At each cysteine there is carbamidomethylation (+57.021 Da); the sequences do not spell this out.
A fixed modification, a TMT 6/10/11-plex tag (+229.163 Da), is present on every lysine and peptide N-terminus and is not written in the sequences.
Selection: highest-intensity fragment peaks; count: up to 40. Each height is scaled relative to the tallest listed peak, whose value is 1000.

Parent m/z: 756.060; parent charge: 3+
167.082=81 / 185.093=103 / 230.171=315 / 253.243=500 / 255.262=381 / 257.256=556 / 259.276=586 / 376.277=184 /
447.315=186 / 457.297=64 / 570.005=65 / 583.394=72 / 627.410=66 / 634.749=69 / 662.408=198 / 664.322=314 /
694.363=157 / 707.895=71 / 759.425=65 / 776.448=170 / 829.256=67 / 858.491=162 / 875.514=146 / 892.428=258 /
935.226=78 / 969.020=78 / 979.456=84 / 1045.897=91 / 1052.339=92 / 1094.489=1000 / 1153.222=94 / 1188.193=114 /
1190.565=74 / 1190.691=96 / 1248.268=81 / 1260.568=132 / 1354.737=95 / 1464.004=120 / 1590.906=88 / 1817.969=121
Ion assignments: tag ion = 230.17; y1 = 376.28; y2 = 447.32; y4 = 662.41; b4 = 664.32; y5-NH3 = 759.43; y5 = 776.45; y6-NH3 = 858.49; y6 = 875.51; b6 = 892.43; b7 = 979.46; b8 = 1094.49; b10-H2O = 1260.57
Assignment: MSESLDSDPSLVNSQAK (prob. 0.99)
Formula: C89[13C]8H162N22[15N]2O35S; Explained intensity: 44%; Bond coverage: 9 of 16; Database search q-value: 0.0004; From protein: Ras-related protein Rab-3C (MGAL_10B039024, A0A8B6FZN1); Taxon: Mytilus galloprovincialis; Observed mass: 2265.158 Da; Residues the ladder does not order: M1-S4, L5-D6, P9-L11, S14-Q15

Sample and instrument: Species sampled: Mytilus galloprovincialis. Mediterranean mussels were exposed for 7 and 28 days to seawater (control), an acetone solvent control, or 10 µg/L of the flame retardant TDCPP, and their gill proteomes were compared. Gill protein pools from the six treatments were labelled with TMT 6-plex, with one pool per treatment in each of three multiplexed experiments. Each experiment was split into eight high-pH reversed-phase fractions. The sample: run type: fraction series; material: gills; mixed conditions: control, solvent control (acetone) and TDCPP 10 µg/L at 7 and 28 days; extract: high pH reversed-phase peptide fraction; fraction: fraction 3. The digesting enzyme was trypsin. Spectrometer: LTQ Orbitrap Elite.